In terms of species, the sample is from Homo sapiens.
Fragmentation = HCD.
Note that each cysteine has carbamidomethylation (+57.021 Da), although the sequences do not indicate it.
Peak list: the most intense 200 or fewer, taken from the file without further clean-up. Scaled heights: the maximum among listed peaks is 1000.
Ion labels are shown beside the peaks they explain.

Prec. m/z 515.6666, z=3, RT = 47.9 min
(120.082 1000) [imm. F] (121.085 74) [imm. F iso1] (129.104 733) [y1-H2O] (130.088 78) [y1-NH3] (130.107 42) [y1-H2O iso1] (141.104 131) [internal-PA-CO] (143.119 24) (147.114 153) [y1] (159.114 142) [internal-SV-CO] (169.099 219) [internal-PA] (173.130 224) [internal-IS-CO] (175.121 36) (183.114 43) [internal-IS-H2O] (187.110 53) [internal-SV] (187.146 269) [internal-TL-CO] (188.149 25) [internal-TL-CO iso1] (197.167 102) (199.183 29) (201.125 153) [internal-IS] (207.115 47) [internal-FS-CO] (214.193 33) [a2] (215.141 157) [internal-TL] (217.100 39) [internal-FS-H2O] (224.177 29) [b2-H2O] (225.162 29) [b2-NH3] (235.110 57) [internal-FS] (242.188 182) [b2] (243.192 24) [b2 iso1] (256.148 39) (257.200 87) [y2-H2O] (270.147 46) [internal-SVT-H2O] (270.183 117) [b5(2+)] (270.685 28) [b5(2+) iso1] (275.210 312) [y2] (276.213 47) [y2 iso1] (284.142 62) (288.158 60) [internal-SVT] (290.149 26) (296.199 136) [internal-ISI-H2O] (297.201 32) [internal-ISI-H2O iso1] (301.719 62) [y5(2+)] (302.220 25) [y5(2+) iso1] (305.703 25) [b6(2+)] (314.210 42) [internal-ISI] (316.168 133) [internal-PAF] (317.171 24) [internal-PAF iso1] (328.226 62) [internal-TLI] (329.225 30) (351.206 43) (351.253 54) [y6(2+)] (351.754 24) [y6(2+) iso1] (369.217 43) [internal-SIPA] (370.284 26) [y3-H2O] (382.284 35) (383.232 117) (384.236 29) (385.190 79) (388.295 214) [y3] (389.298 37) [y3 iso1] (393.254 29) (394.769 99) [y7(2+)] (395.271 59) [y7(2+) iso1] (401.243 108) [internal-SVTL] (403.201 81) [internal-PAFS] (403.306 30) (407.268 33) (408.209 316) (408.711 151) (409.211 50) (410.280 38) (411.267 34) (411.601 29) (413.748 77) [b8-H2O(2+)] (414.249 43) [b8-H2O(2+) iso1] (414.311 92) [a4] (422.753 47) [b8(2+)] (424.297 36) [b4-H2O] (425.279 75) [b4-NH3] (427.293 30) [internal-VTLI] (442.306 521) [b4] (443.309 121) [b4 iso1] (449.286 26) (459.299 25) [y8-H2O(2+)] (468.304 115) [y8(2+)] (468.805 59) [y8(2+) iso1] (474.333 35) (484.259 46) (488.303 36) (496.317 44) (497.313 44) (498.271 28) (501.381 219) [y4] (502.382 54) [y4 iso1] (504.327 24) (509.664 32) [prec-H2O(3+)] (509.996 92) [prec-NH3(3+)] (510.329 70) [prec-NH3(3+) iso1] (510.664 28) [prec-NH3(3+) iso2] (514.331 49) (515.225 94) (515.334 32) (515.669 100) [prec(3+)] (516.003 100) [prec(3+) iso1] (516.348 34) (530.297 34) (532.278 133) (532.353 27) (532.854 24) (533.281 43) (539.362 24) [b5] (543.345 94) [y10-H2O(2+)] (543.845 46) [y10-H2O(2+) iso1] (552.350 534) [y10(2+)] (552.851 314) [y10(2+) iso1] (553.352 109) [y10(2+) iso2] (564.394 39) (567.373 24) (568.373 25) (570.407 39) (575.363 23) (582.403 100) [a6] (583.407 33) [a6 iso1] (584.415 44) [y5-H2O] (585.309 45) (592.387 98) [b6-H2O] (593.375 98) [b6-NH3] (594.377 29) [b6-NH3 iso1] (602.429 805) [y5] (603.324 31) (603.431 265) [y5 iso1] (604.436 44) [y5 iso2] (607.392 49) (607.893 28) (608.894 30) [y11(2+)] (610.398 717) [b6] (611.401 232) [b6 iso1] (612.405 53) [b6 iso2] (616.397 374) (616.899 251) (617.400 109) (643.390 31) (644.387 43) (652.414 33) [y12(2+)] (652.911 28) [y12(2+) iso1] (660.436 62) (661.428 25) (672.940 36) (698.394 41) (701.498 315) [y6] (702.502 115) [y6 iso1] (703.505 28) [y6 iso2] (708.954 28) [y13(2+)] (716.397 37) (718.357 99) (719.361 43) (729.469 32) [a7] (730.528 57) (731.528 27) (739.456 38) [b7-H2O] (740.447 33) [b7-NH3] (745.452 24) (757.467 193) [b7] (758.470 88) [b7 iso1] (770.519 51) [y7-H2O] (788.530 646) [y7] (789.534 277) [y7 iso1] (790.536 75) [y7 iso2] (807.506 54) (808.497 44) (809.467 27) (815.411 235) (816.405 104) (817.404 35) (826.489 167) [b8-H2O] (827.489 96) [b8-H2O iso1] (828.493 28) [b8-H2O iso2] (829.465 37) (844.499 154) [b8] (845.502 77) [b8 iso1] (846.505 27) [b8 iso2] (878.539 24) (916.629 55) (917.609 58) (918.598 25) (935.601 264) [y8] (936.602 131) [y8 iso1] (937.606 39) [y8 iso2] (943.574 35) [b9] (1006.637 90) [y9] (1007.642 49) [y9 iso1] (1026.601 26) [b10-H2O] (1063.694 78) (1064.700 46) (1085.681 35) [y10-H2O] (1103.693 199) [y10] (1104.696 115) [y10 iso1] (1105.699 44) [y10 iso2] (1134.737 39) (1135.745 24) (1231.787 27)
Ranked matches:
* KISIPAFSVTLIKK (0.99)
Chemical formula: C74H129N17O18; Intensity explained: 77%; Bonds covered: 13 of 13; Protein match: GRAM domain-containing protein 2B (GRAMD2B, Q96HH9); Organism: Homo sapiens; Measured neutral mass: 1543.978 Da